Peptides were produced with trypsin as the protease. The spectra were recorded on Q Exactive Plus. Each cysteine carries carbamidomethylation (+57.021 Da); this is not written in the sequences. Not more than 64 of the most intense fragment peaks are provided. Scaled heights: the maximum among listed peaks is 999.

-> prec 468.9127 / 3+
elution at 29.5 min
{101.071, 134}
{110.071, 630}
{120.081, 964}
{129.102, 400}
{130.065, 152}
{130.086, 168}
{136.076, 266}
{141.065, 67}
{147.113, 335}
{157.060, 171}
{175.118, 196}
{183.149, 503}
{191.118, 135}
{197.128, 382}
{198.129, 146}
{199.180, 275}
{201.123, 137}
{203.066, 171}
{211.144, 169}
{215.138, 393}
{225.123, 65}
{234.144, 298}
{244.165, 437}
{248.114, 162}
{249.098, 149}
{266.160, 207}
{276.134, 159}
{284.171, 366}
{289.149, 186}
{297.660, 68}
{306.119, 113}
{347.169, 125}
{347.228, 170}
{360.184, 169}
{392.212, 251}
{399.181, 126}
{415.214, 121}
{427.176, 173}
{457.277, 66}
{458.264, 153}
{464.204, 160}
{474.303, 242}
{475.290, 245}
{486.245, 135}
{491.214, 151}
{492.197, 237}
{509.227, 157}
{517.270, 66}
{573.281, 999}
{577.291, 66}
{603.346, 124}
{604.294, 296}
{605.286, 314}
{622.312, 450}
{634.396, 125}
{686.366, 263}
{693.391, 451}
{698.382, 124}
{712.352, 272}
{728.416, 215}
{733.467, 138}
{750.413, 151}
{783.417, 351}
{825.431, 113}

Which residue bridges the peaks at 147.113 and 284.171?
For a gap of 137.058, the match is histidine (H), with residue mass 137.059.

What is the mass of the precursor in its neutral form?
1403.716 Da, which is the difference m/z − 1.00728 multiplied by 3.

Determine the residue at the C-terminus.
Lysine, written K.

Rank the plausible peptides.
QHGWLPISAMHK (prob. 99%)

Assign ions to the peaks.
- 573.28: y5
- 110.07: imm(H)
- 622.31: b5
- 129.10: y1-H2O
- 284.17: y2
- 783.42: y7
- 147.11: y1
- 605.29: b5-NH3
- 604.29: b5-H2O
- 686.37: y6
- 392.21: y7^2
- 492.20: b4-NH3
- 266.16: y2-H2O
- 427.18: int. SAMH
- 360.18: b6^2
- 130.09: y1-NH3
- 248.11: b2-H2O
- 509.23: b4
- 491.21: b4-H2O
- 249.10: b2-NH3
- 486.25: y4
- 101.07: a1
- 415.21: y3
- 306.12: b3-NH3

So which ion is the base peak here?
m/z 573.281 is assigned as y5, that is, the last 5 residues (SAMHK), charge 1+.

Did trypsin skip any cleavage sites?
No, none.

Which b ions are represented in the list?
b4, b5 and b6.

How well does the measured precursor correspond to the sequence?
A theoretical m/z of 468.9117 puts the error at +2.2 ppm.